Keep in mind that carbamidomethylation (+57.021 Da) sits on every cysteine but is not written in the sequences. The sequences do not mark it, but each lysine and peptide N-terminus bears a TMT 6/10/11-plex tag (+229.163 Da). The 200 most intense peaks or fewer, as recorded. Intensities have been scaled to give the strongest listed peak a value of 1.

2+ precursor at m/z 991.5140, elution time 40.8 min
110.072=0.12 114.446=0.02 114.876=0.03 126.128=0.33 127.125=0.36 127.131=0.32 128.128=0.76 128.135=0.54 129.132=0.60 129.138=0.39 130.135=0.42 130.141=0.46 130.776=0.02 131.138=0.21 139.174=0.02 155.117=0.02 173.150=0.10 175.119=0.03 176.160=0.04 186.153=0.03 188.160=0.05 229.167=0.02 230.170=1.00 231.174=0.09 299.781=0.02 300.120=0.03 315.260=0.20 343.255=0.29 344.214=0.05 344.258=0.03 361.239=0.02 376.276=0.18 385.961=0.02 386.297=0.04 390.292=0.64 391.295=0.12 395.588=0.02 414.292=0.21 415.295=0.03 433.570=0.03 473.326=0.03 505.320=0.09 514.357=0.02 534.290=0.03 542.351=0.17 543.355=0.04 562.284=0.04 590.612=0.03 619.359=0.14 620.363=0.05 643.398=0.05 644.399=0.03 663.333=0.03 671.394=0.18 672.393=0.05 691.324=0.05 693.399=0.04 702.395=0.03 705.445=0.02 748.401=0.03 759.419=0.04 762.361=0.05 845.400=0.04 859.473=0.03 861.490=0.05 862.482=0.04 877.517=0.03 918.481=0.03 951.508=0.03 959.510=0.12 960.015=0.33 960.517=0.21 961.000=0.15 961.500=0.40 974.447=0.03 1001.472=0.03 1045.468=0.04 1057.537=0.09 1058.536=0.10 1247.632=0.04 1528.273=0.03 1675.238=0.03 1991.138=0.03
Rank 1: no reliable match
Measured neutral mass: 1981.013 Da

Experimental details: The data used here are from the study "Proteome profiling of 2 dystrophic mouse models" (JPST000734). The sample is from Mus musculus. Sample conditions: strain: C57BL/6 background; material: tibialis anterior muscle; health: mixed: healthy and Duchenne muscular dystrophy models; multiplexed genotypes: wild type, mdx, mdx52 (3 mice each); fraction: IEF fraction 37. The protein sample was treated with trypsin for digestion. Mass spectrometer Q Exactive, fragmentation HCD.